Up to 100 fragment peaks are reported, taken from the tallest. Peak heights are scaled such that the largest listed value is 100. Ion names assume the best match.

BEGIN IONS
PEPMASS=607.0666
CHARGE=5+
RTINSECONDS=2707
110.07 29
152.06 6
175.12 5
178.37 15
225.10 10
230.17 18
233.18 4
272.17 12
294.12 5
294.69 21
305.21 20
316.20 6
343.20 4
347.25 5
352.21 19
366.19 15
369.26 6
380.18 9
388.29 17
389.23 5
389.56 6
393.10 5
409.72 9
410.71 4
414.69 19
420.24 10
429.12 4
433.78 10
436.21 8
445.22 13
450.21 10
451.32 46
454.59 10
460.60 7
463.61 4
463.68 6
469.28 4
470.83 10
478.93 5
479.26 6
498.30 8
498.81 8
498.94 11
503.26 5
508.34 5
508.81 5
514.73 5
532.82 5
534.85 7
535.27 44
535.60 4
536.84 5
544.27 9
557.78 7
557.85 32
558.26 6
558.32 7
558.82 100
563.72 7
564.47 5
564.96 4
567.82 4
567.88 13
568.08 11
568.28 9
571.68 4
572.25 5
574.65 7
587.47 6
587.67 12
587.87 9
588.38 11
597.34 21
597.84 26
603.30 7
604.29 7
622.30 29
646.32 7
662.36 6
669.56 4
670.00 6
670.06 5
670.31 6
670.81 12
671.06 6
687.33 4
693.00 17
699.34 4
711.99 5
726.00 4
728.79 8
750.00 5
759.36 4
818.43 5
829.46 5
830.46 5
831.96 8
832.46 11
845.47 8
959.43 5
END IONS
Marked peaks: 451.32 y1; 535.27 b2; 622.30 b3; 110.07 immonium H; 294.69 y2^2+; 305.21 tag ion; 352.21 y3^2+; 414.69 b5-H3PO4^2+; 587.67 parent-H3PO4^5+ iso1; 498.94 y7^3+; 588.38 y2; 450.21 b6-H3PO4^2+; 420.24 b1; 409.72 y4^2+; 587.87 parent-H3PO4^5+ iso2; 380.18 b4^2+; 460.60 y6^3+; 604.29 b3-H2O; 563.72 b7^2+; 463.68 b5^2+; 587.47 parent-H3PO4^5+; 572.25 b8-H3PO4^2+; 818.43 y4; 514.73 b7-H3PO4^2+; 343.20 y3-H2O^2+; 759.36 b4
Rank 1: [+304.2071]-DDSHS[+79.9663]AEDS[+79.9663]EDEK[+304.2071]DDHK[+304.2071] (99%)
Chemical formula: C99[13C]21H188N26[15N]6O54P2
Monoisotopic mass: 3030.2951 Da
Share of listed intensity explained: 35%
Backbone bonds with an ion: 12 of 16
Neutral mass: 3030.297 Da
Order not shown by the fragments: A6-E7, D8-E10, E12-K13

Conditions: The specimen is from Mus musculus. The sample: material: pancreas tissue; extract: phosphopeptide enrichment (Fe-NTA). enzyme=trypsin. These are HCD spectra acquired on Orbitrap Fusion Lumos.